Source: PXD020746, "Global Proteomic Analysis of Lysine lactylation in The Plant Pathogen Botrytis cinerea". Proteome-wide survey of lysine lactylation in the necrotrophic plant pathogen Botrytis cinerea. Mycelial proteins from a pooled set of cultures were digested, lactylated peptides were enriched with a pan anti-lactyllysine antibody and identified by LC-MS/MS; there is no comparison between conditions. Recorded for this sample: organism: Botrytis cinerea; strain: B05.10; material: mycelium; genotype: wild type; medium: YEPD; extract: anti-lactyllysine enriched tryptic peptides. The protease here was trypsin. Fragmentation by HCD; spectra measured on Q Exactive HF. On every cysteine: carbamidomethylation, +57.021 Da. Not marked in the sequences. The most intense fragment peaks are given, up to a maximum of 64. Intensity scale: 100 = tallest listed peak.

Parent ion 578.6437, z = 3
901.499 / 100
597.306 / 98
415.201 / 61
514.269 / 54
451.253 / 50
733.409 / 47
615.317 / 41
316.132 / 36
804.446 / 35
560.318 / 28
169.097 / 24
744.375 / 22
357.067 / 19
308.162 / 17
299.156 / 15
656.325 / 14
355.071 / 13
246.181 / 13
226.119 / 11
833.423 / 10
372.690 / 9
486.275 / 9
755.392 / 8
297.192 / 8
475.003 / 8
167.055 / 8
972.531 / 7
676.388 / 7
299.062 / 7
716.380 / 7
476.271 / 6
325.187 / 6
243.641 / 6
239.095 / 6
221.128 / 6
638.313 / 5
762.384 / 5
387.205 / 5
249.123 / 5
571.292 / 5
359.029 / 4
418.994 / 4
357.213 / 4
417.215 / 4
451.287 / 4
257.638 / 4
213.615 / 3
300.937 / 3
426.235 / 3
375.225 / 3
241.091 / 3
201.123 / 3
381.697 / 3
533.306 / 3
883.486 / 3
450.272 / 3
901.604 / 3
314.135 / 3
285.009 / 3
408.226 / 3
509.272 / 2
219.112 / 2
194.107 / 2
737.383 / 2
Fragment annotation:
246.18	y2 +VK
375.23	y3 +E
476.27	y4 +T
676.39	y6 +VT
733.41	y7 +G
804.45	y8 +A
901.50	y9 +P
451.25	y9++
972.53	y10 +A
415.20	b4
514.27	b5 +V
615.32	b6 +T
762.38	b7 +F
833.42	b8 +A
357.21	y3-H2O
716.38	y7-NH3
883.49	y9-H2O
450.27	b5-CH4SO
597.31	b6-H2O
744.38	b7-H2O
387.21	a4
486.28	a5
169.10	internal AP
201.12	internal VT
219.11	internal FA
221.13	internal TF-CO
226.12	internal PAG
249.12	internal TF
325.19	internal PAGV
417.22	internal GM(ox)IV
426.24	internal PAGVT
Best match: PGM(ox)IVTFAPAGVTTEVK
Confidence in the match: 90%
Also possible: P(ox)GMIVTFAPAGVTTEVK (confidence 5%)
Localization is not certain.
Chemical formula: C78H128N18O24S
Intensity explained: 71%
Bond coverage: 11 of 16
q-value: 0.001
Order not shown by the fragments: P1-I4, V12-T13, V16-K17